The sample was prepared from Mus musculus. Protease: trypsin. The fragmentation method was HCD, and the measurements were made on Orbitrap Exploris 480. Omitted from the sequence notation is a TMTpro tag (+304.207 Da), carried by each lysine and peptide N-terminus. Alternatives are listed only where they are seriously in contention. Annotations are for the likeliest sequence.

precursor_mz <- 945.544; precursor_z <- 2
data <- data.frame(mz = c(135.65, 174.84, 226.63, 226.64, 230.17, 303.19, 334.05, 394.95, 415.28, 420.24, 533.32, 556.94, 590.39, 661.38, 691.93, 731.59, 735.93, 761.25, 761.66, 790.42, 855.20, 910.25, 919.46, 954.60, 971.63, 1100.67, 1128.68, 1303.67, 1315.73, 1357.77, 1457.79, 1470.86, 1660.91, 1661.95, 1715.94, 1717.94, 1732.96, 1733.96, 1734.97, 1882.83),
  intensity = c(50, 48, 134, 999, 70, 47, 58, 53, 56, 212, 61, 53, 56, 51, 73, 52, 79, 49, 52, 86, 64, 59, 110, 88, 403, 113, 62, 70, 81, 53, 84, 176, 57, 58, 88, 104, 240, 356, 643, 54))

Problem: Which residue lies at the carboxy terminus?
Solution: Lysine, written K.

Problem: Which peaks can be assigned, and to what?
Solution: [(420.24, "b1"), (533.32, "b2"), (590.39, "y2-NH3"), (661.38, "b3"), (735.93, "y10++"), (790.42, "b4"), (919.46, "b5"), (954.60, "y6-NH3"), (971.63, "y6"), (1100.67, "y7"), (1357.77, "y9"), (1470.86, "y10")]

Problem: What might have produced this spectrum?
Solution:
1) DLQEEPAPVRK, firm, 99%

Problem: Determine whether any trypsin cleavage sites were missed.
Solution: n = 1; after R10.

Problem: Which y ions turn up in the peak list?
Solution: y6, y7, y9 and y10.